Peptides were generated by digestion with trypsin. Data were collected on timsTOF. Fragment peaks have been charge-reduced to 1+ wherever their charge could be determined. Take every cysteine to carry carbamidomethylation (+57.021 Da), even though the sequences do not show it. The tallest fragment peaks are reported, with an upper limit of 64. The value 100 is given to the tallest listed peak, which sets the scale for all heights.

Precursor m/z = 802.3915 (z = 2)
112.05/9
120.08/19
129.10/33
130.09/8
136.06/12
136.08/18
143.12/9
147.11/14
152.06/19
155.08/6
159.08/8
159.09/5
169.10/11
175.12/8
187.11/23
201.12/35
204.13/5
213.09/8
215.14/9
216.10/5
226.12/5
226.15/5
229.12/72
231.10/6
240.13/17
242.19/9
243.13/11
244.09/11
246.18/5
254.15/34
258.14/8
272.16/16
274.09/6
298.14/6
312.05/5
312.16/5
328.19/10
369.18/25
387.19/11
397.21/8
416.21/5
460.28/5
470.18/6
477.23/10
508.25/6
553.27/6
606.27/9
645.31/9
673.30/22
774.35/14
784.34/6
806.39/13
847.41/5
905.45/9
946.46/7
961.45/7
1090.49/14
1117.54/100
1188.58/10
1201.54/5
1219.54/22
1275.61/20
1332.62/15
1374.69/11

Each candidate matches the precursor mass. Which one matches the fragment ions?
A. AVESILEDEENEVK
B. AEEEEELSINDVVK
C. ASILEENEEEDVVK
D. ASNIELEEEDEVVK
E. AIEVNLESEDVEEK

Selected: C, ASILEENEEEDVVK. How many b and y ions does each candidate match? 3 for A, 3 for B, 10 for C, 4 for D and 1 for E.

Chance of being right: 99%
Peak identities: 147.11 is y1, 246.18 is y2, 460.28 is y4, 847.41 is y7, 961.45 is y8, 1090.49 is y9, 1219.54 is y10, 1332.62 is y11, 159.08 is b2, 272.16 is b3, 129.10 is y1-H2O, 130.09 is y1-NH3, 254.15 is b3-H2O